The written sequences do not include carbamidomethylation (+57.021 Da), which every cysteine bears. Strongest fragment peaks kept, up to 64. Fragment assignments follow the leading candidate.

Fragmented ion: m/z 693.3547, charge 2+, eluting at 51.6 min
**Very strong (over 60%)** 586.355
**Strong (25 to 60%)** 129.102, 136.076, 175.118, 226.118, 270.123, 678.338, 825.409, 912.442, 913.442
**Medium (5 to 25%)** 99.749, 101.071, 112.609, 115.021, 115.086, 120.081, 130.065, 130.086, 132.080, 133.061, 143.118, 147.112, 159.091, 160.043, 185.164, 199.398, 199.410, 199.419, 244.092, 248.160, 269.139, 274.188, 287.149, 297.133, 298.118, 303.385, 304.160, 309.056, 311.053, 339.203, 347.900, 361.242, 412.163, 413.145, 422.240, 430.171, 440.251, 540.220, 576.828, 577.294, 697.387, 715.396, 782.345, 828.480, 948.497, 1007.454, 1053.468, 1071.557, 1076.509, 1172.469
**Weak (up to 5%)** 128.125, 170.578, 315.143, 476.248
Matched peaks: 147.112 [y1+ +K], 248.160 [y2+ +T], 361.242 [y3+ +L], 586.355 [y5+ +PQ], 715.396 [y6+ +E], 828.480 [y7+ +L], 1071.557 [y9+ +DQ], 315.143 [b2+ +QW], 430.171 [b3+ +D], 129.102 [y1-H2O+], 130.086 [y1-NH3+], 697.387 [y6-H2O+], 297.133 [b2-H2O+], 298.118 [b2-NH3+], 412.163 [b3-H2O+], 413.145 [b3-NH3+], 540.220 [b4-H2O+], 782.345 [b6-H2O+], 1007.454 [b8-H2O+], 101.071 [a1+], 287.149 [a2+], 339.203 [internal PQL], 440.251 [internal PQLT], 159.091 [W immonium]
Best match: QWDQLEPQLTK (confidence 0.99)
Modifications: none | Theoretical neutral mass: 1384.6987 Da | Precursor mass error: -2.8 ppm | Matched intensity: 42% | Stretches of unproven order: Q1-W2, P7-Q8

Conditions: Sample origin: Schistosoma mansoni. Peptides were generated by digestion with trypsin. The instrument in this experiment was Q Exactive HF.